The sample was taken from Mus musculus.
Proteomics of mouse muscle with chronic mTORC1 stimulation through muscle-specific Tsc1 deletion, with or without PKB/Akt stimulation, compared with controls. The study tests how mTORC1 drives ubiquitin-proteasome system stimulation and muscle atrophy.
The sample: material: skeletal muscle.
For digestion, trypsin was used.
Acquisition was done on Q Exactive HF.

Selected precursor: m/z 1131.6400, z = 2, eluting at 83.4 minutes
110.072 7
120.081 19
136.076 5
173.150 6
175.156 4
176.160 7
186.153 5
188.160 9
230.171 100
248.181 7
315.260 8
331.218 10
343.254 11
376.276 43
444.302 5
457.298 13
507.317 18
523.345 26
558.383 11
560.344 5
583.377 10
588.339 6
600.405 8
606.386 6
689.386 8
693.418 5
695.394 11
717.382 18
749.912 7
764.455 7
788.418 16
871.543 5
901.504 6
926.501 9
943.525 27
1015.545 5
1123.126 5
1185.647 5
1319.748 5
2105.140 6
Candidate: [TMT6plex]-TIRPMDIEAIEASVMK[TMT6plex] [confident]
PTMs: a TMT 6/10/11-plex tag on the N-terminus and a TMT 6/10/11-plex tag on K16
Molecular formula: C93[13C]8H174N22[15N]2O29S2
Precursor error: +5.5 ppm
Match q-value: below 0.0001
Protein's organism: Mus musculus
Neutral mass: 2261.265 Da
Order taken from the database: P4-D6, I7-E8, A9-E11
Annotation: 230.171 -> cleaved tag | 331.218 -> b1 | 376.276 -> y1 | 444.302 -> b2 | 507.317 -> y2 | 583.377 -> b3-NH3 | 600.405 -> b3 | 606.386 -> y3 | 693.418 -> y4 | 749.912 -> b11(2+) | 764.455 -> y5 | 926.501 -> b6-NH3 | 943.525 -> b6 | 1123.126 -> parent-NH3(2+) | 1185.647 -> b8 | 1319.748 -> y10
Looks chimeric with: [TMT6plex]-LNMEAINYMAADGDFK[TMT6plex], 2+, precursor 1131.08. Ions: 457.298 -> b2 | 523.345 -> y2 | 588.339 -> b3 | 695.394 -> y4 | 717.382 -> b4 | 788.418 -> b5 | 901.504 -> b6 | 1015.545 -> b7